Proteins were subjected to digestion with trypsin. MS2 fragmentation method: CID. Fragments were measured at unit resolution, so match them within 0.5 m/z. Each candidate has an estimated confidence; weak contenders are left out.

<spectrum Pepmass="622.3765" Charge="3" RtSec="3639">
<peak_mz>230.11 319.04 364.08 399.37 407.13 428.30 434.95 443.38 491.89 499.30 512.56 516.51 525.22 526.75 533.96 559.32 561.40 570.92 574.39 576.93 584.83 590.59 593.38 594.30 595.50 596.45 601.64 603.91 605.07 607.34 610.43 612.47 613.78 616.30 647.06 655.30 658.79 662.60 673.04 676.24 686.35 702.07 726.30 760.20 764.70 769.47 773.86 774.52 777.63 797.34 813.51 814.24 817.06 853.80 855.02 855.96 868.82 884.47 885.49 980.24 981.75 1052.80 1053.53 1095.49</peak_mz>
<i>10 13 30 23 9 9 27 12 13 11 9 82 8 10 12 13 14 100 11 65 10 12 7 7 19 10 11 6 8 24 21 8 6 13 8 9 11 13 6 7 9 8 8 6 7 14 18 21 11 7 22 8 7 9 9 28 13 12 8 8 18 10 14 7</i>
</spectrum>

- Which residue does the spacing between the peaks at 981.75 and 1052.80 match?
  The two peaks differ by 71.05; this matches alanine (A), residue mass 71.04.

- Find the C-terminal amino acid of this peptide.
  Histidine, H.

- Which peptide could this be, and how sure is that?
  (tmt)-VVAGVAAALAHK(tmt)YH
Confidence: 99%

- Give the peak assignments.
  * 319.04 = y2
* 676.24 = y3
* 813.51 = y4
* 884.47 = y5
* 428.30 = b2
* 499.30 = b3
* 726.30 = b6
* 364.08 = b6++
* 797.34 = b7
* 399.37 = b7++
* 434.95 = b8++
* 981.75 = b9
* 1052.80 = b10
* 595.50 = b11++
* 516.51 = b12+++
* 855.96 = b13++
* 655.30 = b5 or y10++
* 885.49 = y5 isotope

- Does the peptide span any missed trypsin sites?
  Missed sites: 1, after K12.

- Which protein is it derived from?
  Beta-globin (Hbb-bs, A8DUK4, Mus musculus), residues 134 to 147; the same sequence is also encoded elsewhere (other genes: 1).

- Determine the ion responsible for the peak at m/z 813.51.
  m/z 813.51 is assigned as y4, that is, the last 4 residues (HKYH), charge 1+.

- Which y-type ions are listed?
  y2, y3, y4 and y5.